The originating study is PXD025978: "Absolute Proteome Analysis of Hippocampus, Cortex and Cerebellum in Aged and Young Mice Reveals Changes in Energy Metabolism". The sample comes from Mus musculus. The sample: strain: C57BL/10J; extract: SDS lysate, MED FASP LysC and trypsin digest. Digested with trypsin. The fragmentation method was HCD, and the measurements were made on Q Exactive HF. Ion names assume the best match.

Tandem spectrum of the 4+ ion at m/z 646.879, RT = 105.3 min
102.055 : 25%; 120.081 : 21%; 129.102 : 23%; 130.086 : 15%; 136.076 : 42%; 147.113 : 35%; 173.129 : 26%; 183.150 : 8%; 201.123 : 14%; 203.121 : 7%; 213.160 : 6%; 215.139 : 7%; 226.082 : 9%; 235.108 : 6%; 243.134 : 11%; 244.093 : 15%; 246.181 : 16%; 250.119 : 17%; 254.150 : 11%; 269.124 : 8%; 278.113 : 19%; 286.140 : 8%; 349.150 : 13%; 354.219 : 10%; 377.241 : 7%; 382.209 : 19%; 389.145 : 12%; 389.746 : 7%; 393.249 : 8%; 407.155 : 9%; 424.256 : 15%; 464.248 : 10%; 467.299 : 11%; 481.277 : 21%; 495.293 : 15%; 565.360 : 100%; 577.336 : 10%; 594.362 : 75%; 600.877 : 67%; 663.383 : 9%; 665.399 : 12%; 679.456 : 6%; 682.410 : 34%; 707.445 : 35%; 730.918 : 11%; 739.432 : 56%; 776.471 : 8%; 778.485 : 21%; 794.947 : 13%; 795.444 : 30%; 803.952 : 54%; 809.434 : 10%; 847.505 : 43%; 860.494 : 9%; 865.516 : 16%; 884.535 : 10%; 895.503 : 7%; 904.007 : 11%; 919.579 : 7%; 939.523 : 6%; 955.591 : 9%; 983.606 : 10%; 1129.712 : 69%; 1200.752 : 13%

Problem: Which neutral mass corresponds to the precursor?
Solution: 2583.487 Da, where the mass equals 4 times (m/z − 1.00728).

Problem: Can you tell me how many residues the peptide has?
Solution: The peptide is 24 residues long.

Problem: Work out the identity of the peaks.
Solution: {"147.113": "y1", "246.181": "y2", "393.249": "y3", "919.579": "y8", "1129.712": "y10", "565.360": "y10 2+", "377.241": "y10 3+", "1200.752": "y11", "600.877": "y11 2+", "682.410": "y12 2+", "739.432": "y13 2+", "803.952": "y14 2+", "860.494": "y15 2+", "904.007": "y16 2+", "939.523": "y17 2+", "382.209": "b4", "495.293": "b5", "594.362": "b6", "707.445": "b7", "778.485": "b8", "865.516": "b9", "129.102": "y1-H2O", "130.086": "y1-NH3", "730.918": "y13-NH3 2+", "794.947": "y14-H2O 2+", "795.444": "y14-NH3 2+", "895.503": "y16-NH3 2+", "577.336": "b6-NH3", "847.505": "b9-H2O", "183.150": "a2", "467.299": "a5", "679.456": "a7", "173.129": "internal SL-CO", "201.123": "internal SL", "213.160": "internal LV", "215.139": "internal LE-CO", "226.082": "internal EN-H2O", "235.108": "internal YA", "243.134": "internal LE", "244.093": "internal EN", "250.119": "internal NY-CO", "269.124": "internal PNG", "278.113": "internal NY", "349.150": "internal NYA", "389.145": "internal ENY-H2O", "407.155": "internal ENY", "481.277": "internal PNGLV", "102.055": "immonium E", "120.081": "immonium F", "136.076": "immonium Y"}

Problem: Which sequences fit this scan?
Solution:
1) LPNGLVIASLENYAPLSRIGLFVK: firm, 98%

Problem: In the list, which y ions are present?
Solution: y1, y2, y3, y8, y10, y11, y12, y13, y14, y15, y16 and y17.